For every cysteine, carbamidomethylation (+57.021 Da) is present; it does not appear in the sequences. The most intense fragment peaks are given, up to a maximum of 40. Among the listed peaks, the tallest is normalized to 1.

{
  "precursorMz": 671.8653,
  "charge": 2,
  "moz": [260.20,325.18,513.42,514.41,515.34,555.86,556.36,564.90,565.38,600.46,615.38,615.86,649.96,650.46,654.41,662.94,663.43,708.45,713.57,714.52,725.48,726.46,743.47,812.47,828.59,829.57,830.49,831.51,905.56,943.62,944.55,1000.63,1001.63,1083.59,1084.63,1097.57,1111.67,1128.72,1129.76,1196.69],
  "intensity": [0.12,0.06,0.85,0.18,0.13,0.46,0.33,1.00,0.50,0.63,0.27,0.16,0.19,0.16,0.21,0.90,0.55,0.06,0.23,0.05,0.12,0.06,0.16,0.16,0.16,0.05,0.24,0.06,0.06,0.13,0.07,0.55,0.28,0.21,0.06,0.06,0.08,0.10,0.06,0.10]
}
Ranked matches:
* LTQGDDLSPGVLK, firm
Modifications: none
Formula: C58H99N15O21
Calculated monoisotopic mass: 1341.7140 Da
Precursor error: +1.5 ppm
Share of listed intensity explained: 76%
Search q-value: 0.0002
Neutral mass: 1341.716 Da
Order not shown by the fragments: P9-V11
Ions assigned:
y2 260.20
b3-18 325.18
y5 513.42
y5 isotope 514.41
b5 515.34
y11-18^2+ 555.86
y11^2+ 564.90
y6 600.46
y12^2+ 615.38
p-18^2+ 662.94
y7 713.57
y7 isotope 714.52
b7-18 725.48
b7 743.47
b8-18 812.47
y8 828.59
y8 isotope 829.57
b8 830.49
b8 isotope 831.51
y9 943.62
y9 isotope 944.55
y10 1000.63
y10 isotope 1001.63
b11 1083.59
b11 isotope 1084.63
y11-17 1111.67
y11 1128.72
y11 isotope 1129.76
b12 1196.69

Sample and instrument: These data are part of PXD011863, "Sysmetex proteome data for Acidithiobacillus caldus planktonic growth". Taxon: Acidithiobacillus caldus. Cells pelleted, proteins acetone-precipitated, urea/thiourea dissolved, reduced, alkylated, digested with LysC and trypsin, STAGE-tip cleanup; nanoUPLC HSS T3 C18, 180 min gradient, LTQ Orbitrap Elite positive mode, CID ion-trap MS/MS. Sample conditions: material: planktonic cells. Digestion: trypsin. Acquisition instrument: LTQ Orbitrap Elite. Fragment masses are of low resolution, good to about 0.5 m/z.